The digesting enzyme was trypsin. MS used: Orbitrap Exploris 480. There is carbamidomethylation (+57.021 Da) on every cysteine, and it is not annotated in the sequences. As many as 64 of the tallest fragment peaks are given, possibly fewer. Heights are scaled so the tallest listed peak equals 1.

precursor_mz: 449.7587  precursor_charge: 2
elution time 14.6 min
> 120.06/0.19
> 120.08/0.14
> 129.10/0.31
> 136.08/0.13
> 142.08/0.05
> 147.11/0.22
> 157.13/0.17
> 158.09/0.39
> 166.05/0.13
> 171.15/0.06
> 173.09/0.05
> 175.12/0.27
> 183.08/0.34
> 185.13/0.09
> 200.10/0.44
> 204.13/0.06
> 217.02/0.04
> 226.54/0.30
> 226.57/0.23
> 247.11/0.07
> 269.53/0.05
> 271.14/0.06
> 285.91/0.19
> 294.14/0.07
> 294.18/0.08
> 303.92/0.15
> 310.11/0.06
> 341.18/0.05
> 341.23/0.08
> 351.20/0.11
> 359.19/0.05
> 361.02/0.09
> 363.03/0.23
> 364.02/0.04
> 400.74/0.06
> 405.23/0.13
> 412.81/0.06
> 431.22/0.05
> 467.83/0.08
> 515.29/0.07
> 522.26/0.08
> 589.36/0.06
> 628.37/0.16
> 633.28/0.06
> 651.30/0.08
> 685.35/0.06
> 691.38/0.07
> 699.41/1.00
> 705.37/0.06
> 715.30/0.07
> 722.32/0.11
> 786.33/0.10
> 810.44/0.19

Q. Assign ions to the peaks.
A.
y1	120.06
y2-H2O	173.09
b2-NH3	183.08
b2	200.10
b3	271.14
y4-H2O	341.18
int AIR	341.23
y4	359.19
y8-H2O++	405.23
y5	515.29
y6	628.37
b7-NH3	691.38
y7	699.41
y8-NH3	810.44

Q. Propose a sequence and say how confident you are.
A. AQAIRPAAT
How sure: very strong, 99%

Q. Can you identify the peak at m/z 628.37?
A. m/z 628.37 is identified as y6, representing the last 6 residues (IRPAAT), charge 1+.

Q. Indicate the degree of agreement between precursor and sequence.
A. Referenced to the computed m/z of 449.7589, the error is -0.4 ppm.

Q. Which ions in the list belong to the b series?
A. b2 and b3.